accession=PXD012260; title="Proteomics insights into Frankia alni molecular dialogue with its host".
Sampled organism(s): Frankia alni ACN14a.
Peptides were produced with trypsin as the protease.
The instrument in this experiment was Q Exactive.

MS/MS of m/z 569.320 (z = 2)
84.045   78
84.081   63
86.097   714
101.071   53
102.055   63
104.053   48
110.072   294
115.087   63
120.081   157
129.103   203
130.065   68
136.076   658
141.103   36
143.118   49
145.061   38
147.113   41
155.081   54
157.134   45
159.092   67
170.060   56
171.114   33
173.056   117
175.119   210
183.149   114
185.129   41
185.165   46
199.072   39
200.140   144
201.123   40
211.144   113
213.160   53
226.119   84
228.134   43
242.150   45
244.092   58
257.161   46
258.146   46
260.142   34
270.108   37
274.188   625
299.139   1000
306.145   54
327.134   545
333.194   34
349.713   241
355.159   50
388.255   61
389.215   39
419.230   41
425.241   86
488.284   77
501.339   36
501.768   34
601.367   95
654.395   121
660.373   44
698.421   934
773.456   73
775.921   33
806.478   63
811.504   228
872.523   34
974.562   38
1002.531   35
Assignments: {"y1": 175.119, "y2": 274.188, "y3": 389.215, "y4": 488.284, "y5": 601.367, "y6": 698.421, "y6^2+": 349.713, "y7": 811.504, "y8": 974.562, "b2": 327.134, "y2-NH3": 257.161, "a2": 299.139, "internal LP-CO": 183.149, "internal LV-CO": 185.165, "internal LP": 211.144, "internal LV": 213.160, "internal PLVD": 425.241, "immonium L/I": 86.097, "immonium Y": 136.076}
Suggested sequence: YYLPLVDVR - 0.99
Modified residues: none
Bond coverage: 8 of 8
Observed mass: 1136.625 Da